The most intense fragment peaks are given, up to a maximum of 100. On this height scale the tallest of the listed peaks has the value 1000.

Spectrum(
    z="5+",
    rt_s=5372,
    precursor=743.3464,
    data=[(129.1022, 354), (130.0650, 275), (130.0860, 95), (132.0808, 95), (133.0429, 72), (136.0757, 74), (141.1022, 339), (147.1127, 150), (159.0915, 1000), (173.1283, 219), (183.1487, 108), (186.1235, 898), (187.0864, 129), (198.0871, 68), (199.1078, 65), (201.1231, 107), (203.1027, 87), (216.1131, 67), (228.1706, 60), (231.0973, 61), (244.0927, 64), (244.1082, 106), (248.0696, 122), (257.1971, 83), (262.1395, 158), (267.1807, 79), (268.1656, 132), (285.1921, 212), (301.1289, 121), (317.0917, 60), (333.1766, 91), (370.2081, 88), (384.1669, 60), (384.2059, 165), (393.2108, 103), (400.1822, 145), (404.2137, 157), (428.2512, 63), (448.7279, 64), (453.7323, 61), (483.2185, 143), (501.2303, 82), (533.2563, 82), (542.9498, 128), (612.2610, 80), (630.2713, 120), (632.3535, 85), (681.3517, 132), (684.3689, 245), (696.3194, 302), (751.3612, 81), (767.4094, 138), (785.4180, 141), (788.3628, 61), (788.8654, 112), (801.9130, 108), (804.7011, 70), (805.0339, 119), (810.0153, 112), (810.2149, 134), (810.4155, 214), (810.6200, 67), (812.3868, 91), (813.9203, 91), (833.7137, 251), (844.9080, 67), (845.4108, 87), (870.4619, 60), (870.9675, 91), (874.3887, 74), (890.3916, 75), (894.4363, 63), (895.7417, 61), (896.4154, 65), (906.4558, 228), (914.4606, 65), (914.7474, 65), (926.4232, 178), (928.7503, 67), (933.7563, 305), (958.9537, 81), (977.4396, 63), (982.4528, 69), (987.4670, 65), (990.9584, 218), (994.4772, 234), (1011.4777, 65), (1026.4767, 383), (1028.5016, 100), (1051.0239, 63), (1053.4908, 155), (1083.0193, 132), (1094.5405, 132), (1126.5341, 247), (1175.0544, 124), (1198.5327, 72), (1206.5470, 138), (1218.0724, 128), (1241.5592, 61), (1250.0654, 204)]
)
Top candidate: [Carbamidomethyl]-KVPTSNTEGGWSC[Carbamidomethyl]SLAEYIRHNDM[Oxidation]PIYEAADK
Reliability: very likely, 85%
Modifications: carbamidomethylation on the N-terminus, carbamidomethylation on C13 and oxidation on M24; Formula: C159H242N44O55S2; Error: +0.6 ppm; Share of listed intensity explained: 73%; Neutral mass: 3711.696 Da
Peak labels: y1-H2O = 129.1022, y1-NH3 = 130.0860, Imm-C(cam) = 133.0429, Imm-Y = 136.0757, y1 = 147.1127, Imm-W = 159.0915, int SL-CO = 173.1283, b1 = 186.1235, int PT = 199.1078, int SL = 201.1231, int TE-CO = 203.1027, int GW-CO = 216.1131, int TE = 231.0973, int EGG = 244.0927, int GW = 244.1082, int SC[Carbamidomethyl] = 248.0696, a2 = 257.1971, y2 = 262.1395, b2-H2O = 267.1807, b2-NH3 = 268.1656, b2 = 285.1921, int GGW = 301.1289, y3 = 333.1766, b7-H2O++ = 384.2059, b7++ = 393.2108, int PTSN = 400.1822, y4 = 404.2137, b8-H2O++ = 448.7279, y8++ = 453.7323, int PTSNT = 501.2303, y5 = 533.2563, int PTSNTE = 630.2713, b6 = 684.3689, y6 = 696.3194, y19+++ = 751.3612, b7-H2O = 767.4094, b7 = 785.4180, y13++ = 788.3628, y13++ isotope = 788.8654, y20+++ = 804.7011, y20+++ isotope = 805.0339, y21+++ = 833.7137, y14++ = 844.9080, y14++ isotope = 845.4108, y22+++ = 895.7417, y8 = 906.4558, b8 = 914.4606, y23+++ = 914.7474, y24+++ = 933.7563, y16-CH4SO++ = 958.9537, y16-NH3++ = 982.4528, y16++ = 990.9584, y17-CH4SO++ = 994.4772, b10-NH3 = 1011.4777, y17++ = 1026.4767, b10 = 1028.5016, y18-CH4SO++ = 1051.0239, y9 = 1053.4908, y18++ = 1083.0193, y19-CH4SO++ = 1094.5405, y19++ = 1126.5341, y20++ = 1206.5470, y21-CH4SO++ = 1218.0724, y21-NH3++ = 1241.5592, y21++ = 1250.0654

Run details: The peptides result from digestion with trypsin. MS instrument: Orbitrap Exploris 480 | fragmentation: HCD.